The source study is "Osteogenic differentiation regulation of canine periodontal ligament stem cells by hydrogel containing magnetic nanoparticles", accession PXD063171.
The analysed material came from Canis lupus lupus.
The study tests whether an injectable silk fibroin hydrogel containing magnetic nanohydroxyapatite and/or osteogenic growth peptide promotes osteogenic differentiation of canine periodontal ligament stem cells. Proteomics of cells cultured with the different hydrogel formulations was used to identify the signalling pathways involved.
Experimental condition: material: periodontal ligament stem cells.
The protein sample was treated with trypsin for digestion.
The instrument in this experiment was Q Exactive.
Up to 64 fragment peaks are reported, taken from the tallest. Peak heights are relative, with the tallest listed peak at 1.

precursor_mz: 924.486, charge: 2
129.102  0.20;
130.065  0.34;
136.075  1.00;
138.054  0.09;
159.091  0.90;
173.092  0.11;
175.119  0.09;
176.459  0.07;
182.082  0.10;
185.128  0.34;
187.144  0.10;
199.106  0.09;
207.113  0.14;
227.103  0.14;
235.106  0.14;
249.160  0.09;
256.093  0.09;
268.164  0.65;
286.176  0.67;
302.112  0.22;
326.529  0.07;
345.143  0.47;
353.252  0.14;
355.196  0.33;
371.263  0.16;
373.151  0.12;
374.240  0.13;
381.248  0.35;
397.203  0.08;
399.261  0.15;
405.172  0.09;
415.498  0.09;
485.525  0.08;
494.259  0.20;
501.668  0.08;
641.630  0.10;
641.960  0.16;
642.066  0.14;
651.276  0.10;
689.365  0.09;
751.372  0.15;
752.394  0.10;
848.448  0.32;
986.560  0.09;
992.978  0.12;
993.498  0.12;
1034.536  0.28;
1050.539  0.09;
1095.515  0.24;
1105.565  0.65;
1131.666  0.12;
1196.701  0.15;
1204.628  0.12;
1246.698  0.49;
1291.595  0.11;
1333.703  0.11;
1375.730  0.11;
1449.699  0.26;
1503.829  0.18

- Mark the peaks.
  182.082 is y1, 345.143 is y2, 1095.515 is y9, 1449.699 is y12, 185.128 is b2, 286.176 is b3, 399.261 is b4, 1131.666 is b11, 1246.698 is b12, 1503.829 is b14, 268.164 is b3-H2O, 381.248 is b4-H2O, 371.263 is a4, 173.092 is int. AT, 199.106 is int. PE-CO, 207.113 is int. AY-CO, 227.103 is int. PE, 235.106 is int. AY, 302.112 is int. DW, 355.196 is int. PEK, 373.151 is int. DWA, 494.259 is int. PPAID, 136.075 is imm. Y, 159.091 is imm. W

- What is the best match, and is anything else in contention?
  LATLPEKPPAIDWAYY (0.99)

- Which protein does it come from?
  ATP synthase subunit d, mitochondrial (A0A8C0SX64), residues 131 to 146 (shared; other genes: 35).

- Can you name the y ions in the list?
  y1, y2, y9 and y12.